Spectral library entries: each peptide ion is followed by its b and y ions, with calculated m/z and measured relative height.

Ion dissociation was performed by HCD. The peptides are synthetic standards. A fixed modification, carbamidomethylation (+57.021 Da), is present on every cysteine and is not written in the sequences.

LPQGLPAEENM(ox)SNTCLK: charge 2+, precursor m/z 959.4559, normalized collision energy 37
147.113	7	y1+
211.144	15	b2+
260.197	8	y2+
339.203	8	b3+
396.224	100	b4+
420.228	18	y3+
509.308	11	b5+
521.275	16	y4+
635.318	13	y5+
677.398	1	b7+
722.350	20	y6+
869.386	2	y7+
983.428	4	y8+
1112.471	3	y9+
1241.514	2	y10+
1312.551	2	y11+
1409.604	10	y12+

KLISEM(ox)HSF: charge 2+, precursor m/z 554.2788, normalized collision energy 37
166.086	44	y1+
242.186	35	b2+
253.118	37	y2+
355.270	28	b3+
390.177	100	y3+
428.223	13	b7++
471.739	12	b8++
537.213	24	y4+
571.345	14	b5+
666.255	8	y5+
718.380	21	b6+
753.287	61	y6+
866.371	63	y7+
979.455	24	y8+

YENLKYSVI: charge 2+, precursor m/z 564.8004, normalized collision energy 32
132.102	100	y1+
231.170	21	y2+
293.113	88	b2+
407.156	66	b3+
449.719	4	b7++
481.266	2	y4+
520.240	25	b4+
609.361	42	y5+
648.335	18	b5+
722.445	11	y6+
811.398	17	b6+
836.488	30	y7+
898.430	45	b7+
965.530	11	y8+
997.499	13	b8+

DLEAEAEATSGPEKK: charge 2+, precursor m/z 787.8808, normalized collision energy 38
147.113	12	y1+
229.118	100	b2+
275.208	27	y2+
358.161	61	b3+
429.198	18	b4+
501.303	28	y4+
558.241	7	b5+
558.325	30	y5+
629.278	5	b6+
645.357	36	y6+
746.404	34	y7+
817.441	44	y8+
946.484	36	y9+
1017.521	55	y10+
1146.564	27	y11+
1217.601	31	y12+
1346.643	11	y13+

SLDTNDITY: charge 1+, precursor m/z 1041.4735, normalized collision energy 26
182.081	1	y1+
201.123	6	b2+
283.129	5	y2+
316.150	15	b3+
396.213	1	y3+
417.198	20	b4+
511.240	1	y4+
531.241	22	b5+
625.283	3	y5+
646.268	100	b6+
726.330	3	y6+
759.352	53	b7+
841.357	2	y7+
860.400	26	b8+